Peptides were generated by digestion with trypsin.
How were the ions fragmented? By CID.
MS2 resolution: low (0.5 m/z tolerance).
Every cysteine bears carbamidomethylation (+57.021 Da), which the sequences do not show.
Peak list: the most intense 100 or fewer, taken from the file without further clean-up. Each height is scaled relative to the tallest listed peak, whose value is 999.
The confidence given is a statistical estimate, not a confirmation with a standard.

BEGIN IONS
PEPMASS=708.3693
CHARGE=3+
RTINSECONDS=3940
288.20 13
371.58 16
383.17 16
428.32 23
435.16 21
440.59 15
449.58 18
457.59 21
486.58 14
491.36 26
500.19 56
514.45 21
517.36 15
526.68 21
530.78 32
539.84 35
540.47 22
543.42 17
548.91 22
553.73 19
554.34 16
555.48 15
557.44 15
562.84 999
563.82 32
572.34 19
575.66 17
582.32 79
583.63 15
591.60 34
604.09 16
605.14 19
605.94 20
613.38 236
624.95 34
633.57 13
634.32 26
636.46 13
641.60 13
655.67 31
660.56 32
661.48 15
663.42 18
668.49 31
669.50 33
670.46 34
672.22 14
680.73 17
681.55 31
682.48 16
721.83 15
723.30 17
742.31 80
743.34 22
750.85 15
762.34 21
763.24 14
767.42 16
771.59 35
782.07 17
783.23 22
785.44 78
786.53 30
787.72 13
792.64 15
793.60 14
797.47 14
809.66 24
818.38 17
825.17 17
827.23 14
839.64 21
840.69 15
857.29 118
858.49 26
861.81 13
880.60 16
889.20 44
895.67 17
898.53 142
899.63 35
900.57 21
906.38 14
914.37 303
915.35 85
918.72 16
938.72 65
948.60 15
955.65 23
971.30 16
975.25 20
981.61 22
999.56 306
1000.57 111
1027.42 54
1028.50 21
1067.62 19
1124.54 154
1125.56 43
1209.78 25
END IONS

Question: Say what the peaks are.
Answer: 428.32 = b4; 435.16 = y3; 500.19 = b9^2; 548.91 = b10^2; 562.84 = y9^2; 582.32 = y4; 613.38 = y10^2; 742.31 = y5; 743.34 = y5+i; 771.59 = b14^2; 785.44 = b7; 786.53 = b7+i; 857.29 = y6; 898.53 = b8; 899.63 = b8+i; 914.37 = y7; 915.35 = y7+i; 999.56 = b9; 1000.57 = b9+i; 1027.42 = y8; 1028.50 = y8+i; 1124.54 = y9; 1125.56 = y9+i; 1209.78 = b11

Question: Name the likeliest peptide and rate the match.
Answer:
  TKVVEEVLTPLGDCFM(ox)LR, probability 99%

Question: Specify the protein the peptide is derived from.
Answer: Metal transporter CNNM1 (Cnnm1, Q0GA42, Mus musculus), residues 426 to 443 (other genes whose proteins hold it: 1).

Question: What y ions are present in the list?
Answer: y3, y4, y5, y6, y7, y8, y9 and y10.